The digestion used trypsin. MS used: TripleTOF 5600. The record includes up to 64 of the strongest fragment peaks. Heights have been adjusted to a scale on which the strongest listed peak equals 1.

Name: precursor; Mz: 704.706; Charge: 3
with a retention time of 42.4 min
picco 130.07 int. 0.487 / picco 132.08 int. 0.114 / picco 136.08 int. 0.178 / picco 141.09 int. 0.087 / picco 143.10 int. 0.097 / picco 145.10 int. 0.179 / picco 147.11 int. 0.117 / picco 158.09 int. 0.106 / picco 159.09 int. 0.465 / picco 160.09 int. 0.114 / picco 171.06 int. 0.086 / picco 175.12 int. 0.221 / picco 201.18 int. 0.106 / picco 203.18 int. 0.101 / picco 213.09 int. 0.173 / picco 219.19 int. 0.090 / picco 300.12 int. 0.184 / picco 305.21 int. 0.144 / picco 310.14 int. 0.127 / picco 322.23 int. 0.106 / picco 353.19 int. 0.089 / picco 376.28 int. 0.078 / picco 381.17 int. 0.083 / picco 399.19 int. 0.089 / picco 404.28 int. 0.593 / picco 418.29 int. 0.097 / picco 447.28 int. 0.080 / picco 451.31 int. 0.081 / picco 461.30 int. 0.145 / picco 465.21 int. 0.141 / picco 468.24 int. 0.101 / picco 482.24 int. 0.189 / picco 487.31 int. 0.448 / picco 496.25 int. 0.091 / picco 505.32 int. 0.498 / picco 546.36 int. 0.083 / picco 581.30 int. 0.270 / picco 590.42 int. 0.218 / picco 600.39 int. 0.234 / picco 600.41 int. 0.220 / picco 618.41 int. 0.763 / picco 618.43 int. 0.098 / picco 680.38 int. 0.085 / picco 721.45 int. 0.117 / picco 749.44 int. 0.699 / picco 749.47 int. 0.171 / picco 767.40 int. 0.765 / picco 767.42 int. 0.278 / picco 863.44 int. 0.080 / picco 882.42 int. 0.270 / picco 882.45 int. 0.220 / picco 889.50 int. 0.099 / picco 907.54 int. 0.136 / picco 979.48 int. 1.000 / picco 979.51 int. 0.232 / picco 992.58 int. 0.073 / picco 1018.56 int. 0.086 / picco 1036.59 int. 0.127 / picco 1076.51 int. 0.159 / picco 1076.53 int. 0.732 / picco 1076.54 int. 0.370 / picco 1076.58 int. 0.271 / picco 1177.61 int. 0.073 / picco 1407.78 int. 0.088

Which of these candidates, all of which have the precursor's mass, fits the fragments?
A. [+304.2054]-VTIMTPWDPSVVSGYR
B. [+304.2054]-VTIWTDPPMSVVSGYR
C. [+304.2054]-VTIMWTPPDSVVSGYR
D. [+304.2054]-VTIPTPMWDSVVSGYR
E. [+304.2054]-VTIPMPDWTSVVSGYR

Choice C ([+304.2054]-VTIMWTPPDSVVSGYR). b and y ions matched in the spectrum: 10 for A, 8 for B, 13 for C, 9 for D and 8 for E.

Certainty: 0.99
Annotation: 136.08 imm. Y, 158.09 y1-NH3, 159.09 imm. W, 175.12 y1, 213.09 int PD, 305.21 whole tag, 376.28 a1, 399.19 int PDSV, 404.28 b1, 465.21 y4-NH3, 482.24 y4, 487.31 b2-H2O, 505.32 b2, 581.30 y5, 590.42 a3, 600.41 b3-H2O, 618.41 b3, 680.38 y6, 721.45 a4, 749.44 b4, 767.40 y7, 882.42 y8, 979.48 y9, 1018.56 b6-H2O, 1036.59 b6, 1076.54 y10